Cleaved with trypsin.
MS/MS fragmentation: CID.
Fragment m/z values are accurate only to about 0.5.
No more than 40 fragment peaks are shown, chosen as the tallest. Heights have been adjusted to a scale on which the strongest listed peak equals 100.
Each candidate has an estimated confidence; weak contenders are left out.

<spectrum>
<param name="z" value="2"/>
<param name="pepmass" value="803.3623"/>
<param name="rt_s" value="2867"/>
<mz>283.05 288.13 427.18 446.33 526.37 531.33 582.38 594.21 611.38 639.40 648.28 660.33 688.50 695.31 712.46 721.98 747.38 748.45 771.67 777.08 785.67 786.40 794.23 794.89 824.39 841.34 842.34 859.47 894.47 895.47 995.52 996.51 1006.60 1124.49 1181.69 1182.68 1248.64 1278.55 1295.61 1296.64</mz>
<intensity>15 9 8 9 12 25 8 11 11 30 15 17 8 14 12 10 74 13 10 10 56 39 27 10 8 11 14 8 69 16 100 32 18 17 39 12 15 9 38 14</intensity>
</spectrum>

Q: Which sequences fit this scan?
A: YFNGETFSENEIR
How sure: confident
Alternatives: none found

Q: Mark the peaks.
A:
m/z 995.52: y(8)
m/z 747.38: y(6)
m/z 894.47: y(7)
m/z 1181.69: y(10)
m/z 1295.61: y(11)
m/z 996.51: y(8) M+1
m/z 639.40: y(11)-18(2+)
m/z 794.23: precursor-18(2+)
m/z 531.33: y(4)
m/z 1124.49: y(9)
m/z 660.33: y(5)
m/z 895.47: y(7) M+1
m/z 283.05: a(2)
m/z 648.28: y(11)(2+)
m/z 842.34: b(7)-17
m/z 1296.64: y(11) M+1
m/z 695.31: b(6)-17
m/z 748.45: y(6) M+1
m/z 1182.68: y(10) M+1
m/z 712.46: b(6)
m/z 594.21: b(5)-17
m/z 841.34: b(7)-18
m/z 611.38: b(5)
m/z 721.98: y(12)(2+)
m/z 1278.55: y(11)-17
m/z 288.13: y(2)
m/z 859.47: b(7)
m/z 582.38: y(10)-18(2+)

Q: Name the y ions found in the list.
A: y2, y4, y5, y6, y7, y8, y9, y10, y11 and y12.

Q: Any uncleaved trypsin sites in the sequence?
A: No, none.

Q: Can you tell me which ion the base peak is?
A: m/z 995.52 = y(8); the last 8 residues (TFSENEIR), charge 1+.